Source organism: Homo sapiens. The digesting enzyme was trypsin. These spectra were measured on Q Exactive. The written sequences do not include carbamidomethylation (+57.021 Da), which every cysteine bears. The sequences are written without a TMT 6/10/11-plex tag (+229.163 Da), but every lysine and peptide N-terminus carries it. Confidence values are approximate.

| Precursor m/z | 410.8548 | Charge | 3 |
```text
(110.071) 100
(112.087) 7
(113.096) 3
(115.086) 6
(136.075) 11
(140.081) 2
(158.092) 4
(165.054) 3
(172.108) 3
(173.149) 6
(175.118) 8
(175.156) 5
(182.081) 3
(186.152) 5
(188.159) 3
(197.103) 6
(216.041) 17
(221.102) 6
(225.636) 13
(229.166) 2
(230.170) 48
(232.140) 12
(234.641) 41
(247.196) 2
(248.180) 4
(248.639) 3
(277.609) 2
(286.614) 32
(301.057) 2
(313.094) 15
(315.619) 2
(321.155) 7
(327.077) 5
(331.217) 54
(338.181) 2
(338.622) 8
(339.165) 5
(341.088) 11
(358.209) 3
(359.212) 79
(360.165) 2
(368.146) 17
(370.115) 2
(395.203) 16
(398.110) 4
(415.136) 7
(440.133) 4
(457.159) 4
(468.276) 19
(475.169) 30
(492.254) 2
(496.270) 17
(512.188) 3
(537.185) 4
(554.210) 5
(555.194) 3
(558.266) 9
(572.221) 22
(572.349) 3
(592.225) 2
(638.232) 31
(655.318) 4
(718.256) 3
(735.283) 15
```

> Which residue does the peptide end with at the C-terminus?
Tyrosine (Y)

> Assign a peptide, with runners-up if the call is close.
EHPY(+79.97)GRY
Estimated probability: 0.99
Other possibilities: none

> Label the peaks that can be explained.
| m/z | ion |
|---|---|
| 110.071 | imm. H |
| 112.087 | imm. R-NH3 |
| 136.075 | imm. Y |
| 182.081 | y1 |
| 216.041 | imm. Y(ph) |
| 230.170 | cleaved tag |
| 248.639 | b2++ |
| 301.057 | internal Y(+79.97)G |
| 313.094 | internal PY(+79.97)-CO |
| 321.155 | y2-NH3 |
| 331.217 | a1 |
| 338.181 | y2 |
| 341.088 | internal PY(+79.97) |
| 359.212 | b1 |
| 368.146 | y5++ |
| 395.203 | y3 |
| 398.110 | internal PY(+79.97)G |
| 457.159 | internal Y(+79.97)GR |
| 468.276 | a2 |
| 496.270 | b2 |
| 554.210 | internal PY(+79.97)GR |
| 638.232 | y4 |
| 718.256 | y5-NH3 |
| 735.283 | y5 |

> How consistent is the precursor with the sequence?
Taking 410.8551 as the calculated m/z, the error equals -0.6 ppm.

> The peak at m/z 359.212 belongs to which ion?
m/z 359.212 is b1: the first residue (E), charge 1+.

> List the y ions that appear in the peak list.
y1, y2, y3, y4 and y5.